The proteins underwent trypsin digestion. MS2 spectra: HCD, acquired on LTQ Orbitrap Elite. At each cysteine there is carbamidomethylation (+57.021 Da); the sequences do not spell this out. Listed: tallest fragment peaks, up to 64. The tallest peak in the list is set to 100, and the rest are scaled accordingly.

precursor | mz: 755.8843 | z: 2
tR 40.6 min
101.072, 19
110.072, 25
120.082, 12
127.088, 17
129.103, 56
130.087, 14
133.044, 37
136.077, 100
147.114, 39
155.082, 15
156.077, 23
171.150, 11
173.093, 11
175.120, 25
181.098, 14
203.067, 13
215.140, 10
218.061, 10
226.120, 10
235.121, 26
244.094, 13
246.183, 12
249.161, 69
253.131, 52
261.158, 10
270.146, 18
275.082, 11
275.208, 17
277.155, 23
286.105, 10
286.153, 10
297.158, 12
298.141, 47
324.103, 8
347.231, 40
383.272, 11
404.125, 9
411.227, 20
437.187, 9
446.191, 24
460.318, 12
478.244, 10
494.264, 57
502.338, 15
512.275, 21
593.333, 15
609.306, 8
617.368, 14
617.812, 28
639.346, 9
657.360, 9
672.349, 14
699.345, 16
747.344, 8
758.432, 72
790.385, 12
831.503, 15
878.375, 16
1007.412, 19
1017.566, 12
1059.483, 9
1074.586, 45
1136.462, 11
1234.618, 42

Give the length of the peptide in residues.
Its length is 13 residues.

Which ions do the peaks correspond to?
101.072  Q immonium
129.103  y1-H2O
130.087  y1-NH3
133.044  C(cam) immonium
136.077  Y immonium
147.114  y1
244.094  int(GGE)
249.161  a2
275.082  int(CGG)
275.208  y2
277.155  b2
404.125  int(CGGE)
437.187  b3
502.338  y4
609.306  y11-NH3++
617.368  y5
617.812  y11++
699.345  y12++
831.503  y7
1017.566  y9
1074.586  y10
1234.618  y11

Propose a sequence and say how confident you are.
IYCGGETIDQVKK
Certainty: 99%
Competing matches: none found

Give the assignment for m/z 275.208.
m/z 275.208 represents y2, namely the last 2 residues (KK), charge 1+.

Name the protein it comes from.
Proline dehydrogenase (PUT1, A0A1D8PNH4), residues 122 to 134.